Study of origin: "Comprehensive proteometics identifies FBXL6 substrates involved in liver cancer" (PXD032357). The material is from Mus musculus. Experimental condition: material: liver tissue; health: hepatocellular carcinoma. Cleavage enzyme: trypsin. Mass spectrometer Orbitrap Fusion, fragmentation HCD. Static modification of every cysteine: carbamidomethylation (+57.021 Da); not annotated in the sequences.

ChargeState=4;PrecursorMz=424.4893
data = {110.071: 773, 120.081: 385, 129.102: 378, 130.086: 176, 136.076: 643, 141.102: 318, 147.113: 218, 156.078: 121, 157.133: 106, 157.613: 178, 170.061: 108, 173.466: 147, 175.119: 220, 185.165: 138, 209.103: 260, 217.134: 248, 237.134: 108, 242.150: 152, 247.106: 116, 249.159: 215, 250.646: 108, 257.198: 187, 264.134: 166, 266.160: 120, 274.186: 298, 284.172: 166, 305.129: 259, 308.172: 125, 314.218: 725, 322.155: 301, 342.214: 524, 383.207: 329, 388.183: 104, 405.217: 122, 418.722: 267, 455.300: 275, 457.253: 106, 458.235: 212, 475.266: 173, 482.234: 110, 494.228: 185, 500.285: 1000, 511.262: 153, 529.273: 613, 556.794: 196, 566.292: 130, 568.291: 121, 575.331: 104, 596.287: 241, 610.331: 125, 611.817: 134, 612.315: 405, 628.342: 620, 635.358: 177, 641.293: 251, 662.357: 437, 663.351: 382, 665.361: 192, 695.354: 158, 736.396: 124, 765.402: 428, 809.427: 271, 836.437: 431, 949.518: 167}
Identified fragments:
y1+ +K	147.113
y2+ +H	284.172
y4+ +SS	458.235
y5+ +A	529.273
y6+ +V	628.342
y7+ +H	765.402
y7++	383.207
y8+ +A	836.437
y8++	418.722
y9+ +L	949.518
y9++	475.266
y10++ +Y	556.794
b2+ +K[GG]V	342.214
b3+ +I	455.300
y1-H2O+	129.102
y1-NH3+	130.086
y2-H2O+	266.160
y5-H2O+	511.262
y6-H2O+	610.331
y11-H2O++	611.817
y11-NH3++	612.315
b9-NH3++	575.331
a2+	314.218
int(AH)	209.103
int(HV)	237.134
int(IQ)	242.150
int(AHV)	308.172
imm H	110.071
imm Y	136.076
Best hit: K[GG]VIQYLAHVASSHK (confidence 0.99)
Share of listed intensity explained: 54% | Cleavages seen: 11 of 13 | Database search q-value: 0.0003 | Measured neutral mass: 1693.928 Da | Order not shown by the fragments: K1-V2